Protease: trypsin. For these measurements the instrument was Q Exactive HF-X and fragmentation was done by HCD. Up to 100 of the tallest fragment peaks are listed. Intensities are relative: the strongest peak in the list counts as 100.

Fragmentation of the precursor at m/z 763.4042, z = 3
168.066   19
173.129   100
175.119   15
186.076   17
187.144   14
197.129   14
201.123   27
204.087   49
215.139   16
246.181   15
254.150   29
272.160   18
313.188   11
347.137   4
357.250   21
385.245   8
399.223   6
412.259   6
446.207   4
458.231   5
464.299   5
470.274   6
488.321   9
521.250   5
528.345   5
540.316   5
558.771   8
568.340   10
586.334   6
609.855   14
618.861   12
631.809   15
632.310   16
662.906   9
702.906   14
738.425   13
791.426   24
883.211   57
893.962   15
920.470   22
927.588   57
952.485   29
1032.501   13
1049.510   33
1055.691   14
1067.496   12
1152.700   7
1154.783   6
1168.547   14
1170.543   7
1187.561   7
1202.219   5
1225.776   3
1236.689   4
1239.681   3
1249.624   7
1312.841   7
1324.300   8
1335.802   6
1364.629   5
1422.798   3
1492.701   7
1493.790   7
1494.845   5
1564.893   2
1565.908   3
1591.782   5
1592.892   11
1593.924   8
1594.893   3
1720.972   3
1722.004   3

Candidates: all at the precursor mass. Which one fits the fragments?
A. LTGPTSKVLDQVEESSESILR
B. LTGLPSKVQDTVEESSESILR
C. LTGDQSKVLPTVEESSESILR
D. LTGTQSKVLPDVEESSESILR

B

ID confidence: 99%
What each peak is: 1049.510 is y9, 952.485 is y17 2+, 254.150 is b3-H2O, 791.426 is y7, 920.470 is y8, 357.250 is a4, 272.160 is b3, 215.139 is b2, 175.119 is y1, 187.144 is a2, 197.129 is b2-H2O, 313.188 is internal PSK, 488.321 is y4, 385.245 is b4, 1492.701 is y13, 1249.624 is y11, 540.316 is internal PSKVQ, 1591.782 is y14